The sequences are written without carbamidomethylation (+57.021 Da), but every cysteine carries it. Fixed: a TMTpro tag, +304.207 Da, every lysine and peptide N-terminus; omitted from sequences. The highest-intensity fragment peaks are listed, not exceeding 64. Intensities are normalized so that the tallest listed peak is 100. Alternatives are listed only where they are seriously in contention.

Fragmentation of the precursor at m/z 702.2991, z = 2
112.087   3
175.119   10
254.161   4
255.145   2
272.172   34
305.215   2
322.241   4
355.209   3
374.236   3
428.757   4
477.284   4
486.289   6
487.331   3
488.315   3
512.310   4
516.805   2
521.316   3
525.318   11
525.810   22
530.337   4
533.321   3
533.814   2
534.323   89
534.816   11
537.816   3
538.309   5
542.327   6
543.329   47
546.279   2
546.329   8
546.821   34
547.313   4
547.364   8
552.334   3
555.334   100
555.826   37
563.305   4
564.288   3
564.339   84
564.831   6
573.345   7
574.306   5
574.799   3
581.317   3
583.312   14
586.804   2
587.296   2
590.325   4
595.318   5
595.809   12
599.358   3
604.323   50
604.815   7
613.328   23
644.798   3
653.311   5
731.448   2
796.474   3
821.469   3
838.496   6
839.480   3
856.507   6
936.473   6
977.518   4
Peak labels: 112.087 is imm(R-NH3) | 175.119 is y1+ | 305.215 is tag ion | 534.323 is b2+ | 653.311 is precursor-H3PO4++
Hits:
* TQVGS[Phospho]EY[Phospho]R (85%)
Mods: phosphorylation on S5 and phosphorylation on Y7; Chemical formula: C47[13C]7H89N13[15N]2O24P2; Error: -1.4 ppm; Bonds covered: 2 of 7; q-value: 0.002; Species: Homo sapiens

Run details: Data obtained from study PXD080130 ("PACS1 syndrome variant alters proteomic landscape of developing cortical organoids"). Sample from Homo sapiens. Recorded for this sample: material: cortical organoids. Proteins were subjected to digestion with trypsin. Precursors were fragmented using HCD; instrument: Orbitrap Fusion Lumos.